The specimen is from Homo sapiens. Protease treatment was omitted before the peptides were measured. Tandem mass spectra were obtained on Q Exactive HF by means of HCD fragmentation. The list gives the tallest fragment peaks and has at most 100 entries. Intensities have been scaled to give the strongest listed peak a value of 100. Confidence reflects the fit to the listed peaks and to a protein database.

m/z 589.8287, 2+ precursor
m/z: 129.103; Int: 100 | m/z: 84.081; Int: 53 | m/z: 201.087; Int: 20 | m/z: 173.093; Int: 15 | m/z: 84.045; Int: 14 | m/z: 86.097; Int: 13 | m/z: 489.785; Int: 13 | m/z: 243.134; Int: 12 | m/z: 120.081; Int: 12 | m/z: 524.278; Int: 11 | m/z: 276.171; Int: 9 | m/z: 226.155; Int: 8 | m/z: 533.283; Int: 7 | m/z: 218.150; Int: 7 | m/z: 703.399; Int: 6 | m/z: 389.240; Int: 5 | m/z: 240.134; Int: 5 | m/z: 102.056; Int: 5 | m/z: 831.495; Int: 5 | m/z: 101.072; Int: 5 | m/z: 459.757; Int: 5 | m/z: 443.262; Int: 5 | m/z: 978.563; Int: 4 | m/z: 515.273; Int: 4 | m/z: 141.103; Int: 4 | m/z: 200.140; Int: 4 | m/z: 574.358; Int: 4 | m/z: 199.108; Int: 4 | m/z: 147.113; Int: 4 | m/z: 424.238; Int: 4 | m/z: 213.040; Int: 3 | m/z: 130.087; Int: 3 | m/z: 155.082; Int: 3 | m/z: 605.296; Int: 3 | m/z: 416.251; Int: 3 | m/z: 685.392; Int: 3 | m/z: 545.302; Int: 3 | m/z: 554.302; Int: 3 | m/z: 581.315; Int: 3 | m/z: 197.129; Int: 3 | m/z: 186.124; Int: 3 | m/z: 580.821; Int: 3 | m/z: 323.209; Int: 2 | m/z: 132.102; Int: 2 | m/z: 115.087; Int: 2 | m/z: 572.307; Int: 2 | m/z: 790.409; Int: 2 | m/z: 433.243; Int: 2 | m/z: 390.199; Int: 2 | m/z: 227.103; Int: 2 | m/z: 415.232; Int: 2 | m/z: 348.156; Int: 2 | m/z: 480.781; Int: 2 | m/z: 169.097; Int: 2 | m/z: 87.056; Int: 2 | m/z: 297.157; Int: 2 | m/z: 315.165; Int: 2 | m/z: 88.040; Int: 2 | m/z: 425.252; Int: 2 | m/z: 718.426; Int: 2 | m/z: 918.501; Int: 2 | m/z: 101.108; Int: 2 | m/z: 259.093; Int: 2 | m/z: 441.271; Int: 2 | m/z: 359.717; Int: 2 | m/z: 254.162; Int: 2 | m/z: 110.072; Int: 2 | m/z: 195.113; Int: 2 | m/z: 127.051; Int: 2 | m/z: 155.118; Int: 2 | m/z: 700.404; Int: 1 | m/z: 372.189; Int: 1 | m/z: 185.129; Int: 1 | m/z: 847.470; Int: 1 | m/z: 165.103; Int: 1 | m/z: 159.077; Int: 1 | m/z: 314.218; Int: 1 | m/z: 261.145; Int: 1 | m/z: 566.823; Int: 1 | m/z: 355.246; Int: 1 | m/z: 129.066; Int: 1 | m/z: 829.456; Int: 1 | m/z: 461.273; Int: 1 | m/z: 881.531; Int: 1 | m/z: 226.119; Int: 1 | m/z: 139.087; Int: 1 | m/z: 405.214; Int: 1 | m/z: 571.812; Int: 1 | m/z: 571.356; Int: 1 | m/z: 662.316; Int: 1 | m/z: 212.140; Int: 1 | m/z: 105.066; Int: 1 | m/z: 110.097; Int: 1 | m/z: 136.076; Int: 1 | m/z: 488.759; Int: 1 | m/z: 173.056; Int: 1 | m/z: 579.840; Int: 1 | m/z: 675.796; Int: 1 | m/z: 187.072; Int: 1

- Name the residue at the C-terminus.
  Leucine or isoleucine, i.e. L/I.

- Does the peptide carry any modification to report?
  The answer is no.

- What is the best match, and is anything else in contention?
  AEFKEGKKEL
Est. probability: 99%

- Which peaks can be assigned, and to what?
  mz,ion
84.081,immonium K-NH3
201.087,b2
173.093,a2
84.045,immonium E-H2O
86.097,immonium L/I
489.785,y8++
243.134,y2-H2O
120.081,immonium F
524.278,b9++
703.399,y6
389.240,y3
102.056,immonium E
831.495,y7
459.757,b8++
443.262,KEGK internal
978.563,y8
515.273,b9-H2O++
574.358,y5
605.296,b5
416.251,y7++
685.392,y6-H2O
545.302,y9-H2O++
554.302,y9++
581.315,precursor-NH3++
580.821,precursor-H2O++
132.102,y1
790.409,b7
348.156,b3
480.781,y8-H2O++
297.157,KEG-H2O internal
315.165,KEG internal
918.501,b8
101.108,immonium K
314.218,GKK internal
261.145,y2
405.214,EFK internal
662.316,b6

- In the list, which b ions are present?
  b2, b3, b5, b6, b7, b8 and b9.

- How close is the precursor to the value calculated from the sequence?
  theoretical_mz=589.8244; error=+7.3 ppm.